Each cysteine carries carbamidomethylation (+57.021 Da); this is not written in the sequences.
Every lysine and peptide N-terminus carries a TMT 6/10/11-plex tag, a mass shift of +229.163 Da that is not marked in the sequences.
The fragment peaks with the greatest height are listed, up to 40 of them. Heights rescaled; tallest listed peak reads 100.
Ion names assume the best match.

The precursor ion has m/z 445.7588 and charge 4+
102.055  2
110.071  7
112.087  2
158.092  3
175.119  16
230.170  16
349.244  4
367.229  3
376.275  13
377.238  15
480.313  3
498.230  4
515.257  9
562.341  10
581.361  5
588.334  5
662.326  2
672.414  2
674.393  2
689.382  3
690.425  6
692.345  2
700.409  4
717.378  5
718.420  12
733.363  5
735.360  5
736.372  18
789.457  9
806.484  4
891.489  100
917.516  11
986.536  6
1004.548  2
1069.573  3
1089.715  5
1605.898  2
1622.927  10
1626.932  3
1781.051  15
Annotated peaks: 230.170 -> intact tag, 376.275 -> y1, 718.420 -> b4, 917.516 -> b6, 562.341 -> y3, 789.457 -> b5, 110.071 -> imm(H), 690.425 -> a4, 986.536 -> b7-H2O, 581.361 -> b3, 700.409 -> b4-H2O, 480.313 -> b2, 367.229 -> b1, 1004.548 -> b7
Candidate: HLTHAQSTLDAK
Reliability: high, 99%
Mods: only the fixed ones
Molecular formula: C72[13C]8H132N20[15N]2O23
Share of listed intensity explained: 30%
Bonds covered: 9 of 11
Protein match: 3-beta-hydroxysteroid-Delta(8),Delta(7)-isomerase (EBP, Q15125)
Residues: 210-221
Precursor neutral mass: 1779.006 Da
Residues whose order the peaks leave open: T8-L9, D10-A11

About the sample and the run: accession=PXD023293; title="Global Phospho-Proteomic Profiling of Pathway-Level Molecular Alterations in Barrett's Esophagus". Sample from Homo sapiens. Experimental condition: material: esophageal biopsy; multiplexed: Barrett's esophagus, paired adjacent normal and non-Barrett's control biopsies. Peptides were produced with trypsin as the protease. Analysis was carried out on Q Exactive HF-X. The software merged each recognised isotope cluster into one peak at charge 1.